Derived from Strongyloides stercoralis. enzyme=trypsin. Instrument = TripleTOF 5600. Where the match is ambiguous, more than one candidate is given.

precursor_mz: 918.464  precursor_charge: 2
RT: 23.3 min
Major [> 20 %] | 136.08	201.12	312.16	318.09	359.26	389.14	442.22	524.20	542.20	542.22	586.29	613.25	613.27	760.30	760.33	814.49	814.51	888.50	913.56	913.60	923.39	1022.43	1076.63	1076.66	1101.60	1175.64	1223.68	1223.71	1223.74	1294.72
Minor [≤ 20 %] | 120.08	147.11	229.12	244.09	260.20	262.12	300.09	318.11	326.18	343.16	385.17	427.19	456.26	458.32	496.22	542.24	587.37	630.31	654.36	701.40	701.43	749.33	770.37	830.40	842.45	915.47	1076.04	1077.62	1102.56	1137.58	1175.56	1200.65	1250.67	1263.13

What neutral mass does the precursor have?
1834.913 Da. Working: subtract the proton mass 1.00728 from the m/z, then multiply by 2.

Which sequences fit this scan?
(pyro)-QISDDAFYVINEVVIK (confidence 90%)

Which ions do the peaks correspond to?
147.11  y_1
260.20  y_2
359.26  y_3
458.32  y_4
587.37  y_5
701.43  y_6
814.51  y_7
913.56  y_8
1076.63  y_9
1223.71  y_10
1294.72  y_11
312.16  b_3
427.19  b_4
542.22  b_5
613.25  b_6
760.30  b_7
923.39  b_8
1022.43  b_9
524.20  b_5-H2O
201.12  internal-IS
244.09  internal-NE
120.08  imm. F
136.08  imm. Y